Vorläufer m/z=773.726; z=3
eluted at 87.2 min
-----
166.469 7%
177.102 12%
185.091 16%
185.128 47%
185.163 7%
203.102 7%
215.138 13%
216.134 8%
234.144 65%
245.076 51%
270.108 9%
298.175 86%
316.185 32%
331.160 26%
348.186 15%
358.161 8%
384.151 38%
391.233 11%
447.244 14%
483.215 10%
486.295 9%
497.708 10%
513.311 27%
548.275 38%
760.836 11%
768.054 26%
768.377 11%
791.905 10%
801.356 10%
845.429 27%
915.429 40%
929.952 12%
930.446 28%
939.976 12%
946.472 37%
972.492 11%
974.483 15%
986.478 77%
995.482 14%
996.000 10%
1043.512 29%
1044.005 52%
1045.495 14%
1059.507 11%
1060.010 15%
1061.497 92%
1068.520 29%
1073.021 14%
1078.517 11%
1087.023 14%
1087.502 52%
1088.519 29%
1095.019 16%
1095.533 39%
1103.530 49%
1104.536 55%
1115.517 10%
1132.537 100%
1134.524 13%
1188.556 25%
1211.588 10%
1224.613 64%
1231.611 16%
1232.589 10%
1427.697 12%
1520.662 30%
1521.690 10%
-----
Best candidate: IAEENRPLSVDSDREFLNSK
Assignment confidence: 0.90
Calculated mass: 2318.1503 Da | Intensity explained: 42% | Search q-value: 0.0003 | Source protein: Anion/proton exchange transporter GEF1 (GEF1, P37020) | Species: Saccharomyces cerevisiae | Stretches of unproven order: E3-D11, S12-D13, E15-F16
Fragment matches: b2 (185.128), y2-H2O (216.134), y2 (234.144), int. PLS (298.175), y3-NH3 (331.160), y3 (348.186), y7²⁺ (447.244), y9²⁺ (548.275), precursor-NH3³⁺ (768.054), b14²⁺ (791.905), b16²⁺ (929.952), b17²⁺ (986.478), b18²⁺ (1043.512), b18²⁺ iso1 (1044.005), y18-NH3²⁺ (1059.507), y18-NH3²⁺ iso1 (1060.010), y9-NH3 (1078.517), b19²⁺ (1087.023), y19-NH3²⁺ (1095.019), y9 (1095.533), y19²⁺ (1103.530), b11 (1224.613)

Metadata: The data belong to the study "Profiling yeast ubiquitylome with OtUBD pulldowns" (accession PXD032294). The material is from Saccharomyces cerevisiae. The sample: material: whole cell lysate, affinity pulldown eluate; medium: YPD; time: mid-exponential phase. The digestion used trypsin. Instrument of acquisition: Q Exactive.